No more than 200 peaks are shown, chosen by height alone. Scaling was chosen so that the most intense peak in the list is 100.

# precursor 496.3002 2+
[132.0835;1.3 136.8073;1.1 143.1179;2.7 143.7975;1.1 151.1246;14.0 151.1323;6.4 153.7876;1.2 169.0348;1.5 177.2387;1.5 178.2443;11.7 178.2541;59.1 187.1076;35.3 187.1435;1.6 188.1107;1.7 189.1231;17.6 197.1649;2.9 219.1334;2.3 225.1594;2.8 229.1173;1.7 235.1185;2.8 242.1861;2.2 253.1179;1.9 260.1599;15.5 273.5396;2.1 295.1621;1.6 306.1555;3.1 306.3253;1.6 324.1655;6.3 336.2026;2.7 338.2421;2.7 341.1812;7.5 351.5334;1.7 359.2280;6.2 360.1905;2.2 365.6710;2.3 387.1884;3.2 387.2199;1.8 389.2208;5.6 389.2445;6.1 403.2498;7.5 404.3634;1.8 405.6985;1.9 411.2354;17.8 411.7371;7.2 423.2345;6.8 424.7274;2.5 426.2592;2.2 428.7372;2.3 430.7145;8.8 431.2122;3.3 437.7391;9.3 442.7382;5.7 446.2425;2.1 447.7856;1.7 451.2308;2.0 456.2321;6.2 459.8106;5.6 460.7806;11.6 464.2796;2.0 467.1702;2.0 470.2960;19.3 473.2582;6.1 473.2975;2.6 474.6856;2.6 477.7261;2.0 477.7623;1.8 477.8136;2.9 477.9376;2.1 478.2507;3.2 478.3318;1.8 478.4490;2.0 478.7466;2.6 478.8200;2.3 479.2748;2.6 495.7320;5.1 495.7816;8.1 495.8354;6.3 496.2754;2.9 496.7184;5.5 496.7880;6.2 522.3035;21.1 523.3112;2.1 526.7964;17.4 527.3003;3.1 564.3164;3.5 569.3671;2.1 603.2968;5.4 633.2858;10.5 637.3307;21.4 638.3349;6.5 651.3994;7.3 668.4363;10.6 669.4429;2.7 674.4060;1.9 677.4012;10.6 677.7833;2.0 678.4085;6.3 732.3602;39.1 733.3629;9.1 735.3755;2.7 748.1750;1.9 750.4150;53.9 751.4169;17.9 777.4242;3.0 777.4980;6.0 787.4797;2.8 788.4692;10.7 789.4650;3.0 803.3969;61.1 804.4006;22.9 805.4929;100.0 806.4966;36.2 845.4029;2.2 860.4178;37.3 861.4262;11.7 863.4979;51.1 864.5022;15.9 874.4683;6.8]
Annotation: y2 +PA (187.11), y3 +H (324.17), y4 +V (423.23), y5 +V (522.30), y6 +D (637.33), y7 +L (750.42), y8 +L (863.50), b2 +KL (242.19), b4 +LD (470.30), b5 +V (569.37), b6 +V (668.44), b7 +H (805.49), b7++ (403.25), y3-H2O (306.16), b2-NH3 (225.16), b3-NH3 (338.24), b7-H2O (787.48), b7-NH3 (788.47), a7 (777.50), int. LD (229.12), int. HP (235.12), int. VVH (336.20), int. DVVH (451.23), y2 iso1 (188.11), y5 iso1 (523.31), y6 iso1 (638.33), b6 iso1 (669.44), y7 iso1 (751.42), b7 iso1 (806.50), y8 iso1 (864.50)
Peptide: KLLDVVHPA
Confidence: very strong, 99%
Modified residues: none | Elemental formula: C46H78N12O12 | Calculated mass: 990.5862 Da | Error: -0.4 ppm | Bonds covered: 7 of 8 | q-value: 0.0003 | From protein: T-complex protein 1 subunit eta (CCT7, Q99832)

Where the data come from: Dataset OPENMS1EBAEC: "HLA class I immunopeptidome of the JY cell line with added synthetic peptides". In terms of species, the sample is from Homo sapiens. Sample conditions: strain: JY cell line. These peptides were analyzed without prior protease digestion. Precursor fragmentation: CID.